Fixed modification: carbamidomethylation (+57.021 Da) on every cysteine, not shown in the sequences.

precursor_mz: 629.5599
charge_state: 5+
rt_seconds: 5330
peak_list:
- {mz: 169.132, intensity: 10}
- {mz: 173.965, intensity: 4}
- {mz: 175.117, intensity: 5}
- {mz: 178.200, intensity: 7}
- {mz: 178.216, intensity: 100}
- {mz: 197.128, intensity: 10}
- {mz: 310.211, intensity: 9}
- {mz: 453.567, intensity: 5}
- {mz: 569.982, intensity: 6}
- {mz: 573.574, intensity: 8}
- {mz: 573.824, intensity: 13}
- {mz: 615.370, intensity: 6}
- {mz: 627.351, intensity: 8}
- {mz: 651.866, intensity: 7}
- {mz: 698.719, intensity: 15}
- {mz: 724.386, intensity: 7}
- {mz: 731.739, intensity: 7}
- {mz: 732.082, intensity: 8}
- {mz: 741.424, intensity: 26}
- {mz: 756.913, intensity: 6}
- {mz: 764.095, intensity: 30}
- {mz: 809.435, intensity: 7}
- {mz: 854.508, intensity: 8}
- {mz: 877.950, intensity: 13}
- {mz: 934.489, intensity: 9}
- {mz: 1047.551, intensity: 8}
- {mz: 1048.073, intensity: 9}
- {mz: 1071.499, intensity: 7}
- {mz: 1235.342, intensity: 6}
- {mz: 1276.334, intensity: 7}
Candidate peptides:
- VK(+114.04)SAQLLPVLLLHAEDHATQHLEVVLR [90%]
Chemical formula: C141H235N41O40; Precursor error: +0.5 ppm; Cleavages seen: 8 of 26
Labelled peaks:
- y1, 175.117
- y11++, 651.866
- y15++, 877.950
- y16++, 934.489
- y18+++, 698.719
- y19+++, 731.739
- y20+++, 764.095
- b6, 741.424
- b7, 854.508
- int(LPV), 310.211

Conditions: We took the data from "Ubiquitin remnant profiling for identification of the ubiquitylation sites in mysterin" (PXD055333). Species: Homo sapiens. Recorded for this sample: strain: HEK293T; material: cells; genotype: mysterin RING finger mutant (H4014N) overexpression; extract: K-ε-GG ubiquitin remnant peptide enrichment. Cleavage enzyme: trypsin. The instrument was Orbitrap Fusion Lumos, and the fragmentation method was HCD.